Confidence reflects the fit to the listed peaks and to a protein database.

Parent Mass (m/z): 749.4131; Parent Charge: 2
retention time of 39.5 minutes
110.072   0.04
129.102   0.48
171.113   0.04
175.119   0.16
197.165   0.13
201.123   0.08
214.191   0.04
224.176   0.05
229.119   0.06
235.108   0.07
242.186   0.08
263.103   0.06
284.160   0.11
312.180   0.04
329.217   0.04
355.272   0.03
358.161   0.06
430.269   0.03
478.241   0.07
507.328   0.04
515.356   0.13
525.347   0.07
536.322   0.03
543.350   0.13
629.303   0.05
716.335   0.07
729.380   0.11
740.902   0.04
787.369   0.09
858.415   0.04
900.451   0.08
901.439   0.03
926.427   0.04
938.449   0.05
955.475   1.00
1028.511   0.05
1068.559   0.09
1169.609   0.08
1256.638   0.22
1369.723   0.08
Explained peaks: 175.119 [y1 +R]; 312.180 [y2 +H]; 729.380 [y6]; 858.415 [y7 +E]; 955.475 [y8 +P]; 478.241 [y8^2+]; 1068.559 [y9 +L]; 1169.609 [y10 +T]; 1256.638 [y11 +S]; 1369.723 [y12 +L]; 242.186 [b2 +KL]; 329.217 [b3 +S]; 430.269 [b4 +T]; 543.350 [b5 +L]; 938.449 [y8-17]; 224.176 [b2-18]; 214.191 [a2]; 515.356 [a5]; 740.902 [precursor-17^2+]; 201.123 [LS internal]; 110.072 [imm. H]
ID: KLSTLPEGFNVHR (confident)
PTMs: none
Chemical formula: C67H108N20O19
Calculated mass: 1496.8100 Da
Error: +1.1 ppm
Matched intensity: 62%
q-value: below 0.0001
Protein: oxoglutarate dehydrogenase (succinyl-transferring) (sucA, Q1CZK3)
Protein positions: 581-593
Order not fixed by the main ion series: G8-V11

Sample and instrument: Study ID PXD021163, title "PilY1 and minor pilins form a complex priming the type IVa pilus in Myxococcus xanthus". Organism(s): Myxococcus xanthus DK 1622. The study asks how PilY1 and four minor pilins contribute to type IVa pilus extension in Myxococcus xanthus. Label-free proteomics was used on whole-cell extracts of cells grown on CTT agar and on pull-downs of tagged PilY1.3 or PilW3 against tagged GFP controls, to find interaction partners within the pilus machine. Sample details: strain: DK1622 derivative. Proteins were cut into peptides with trypsin. Spectra were acquired on Q Exactive.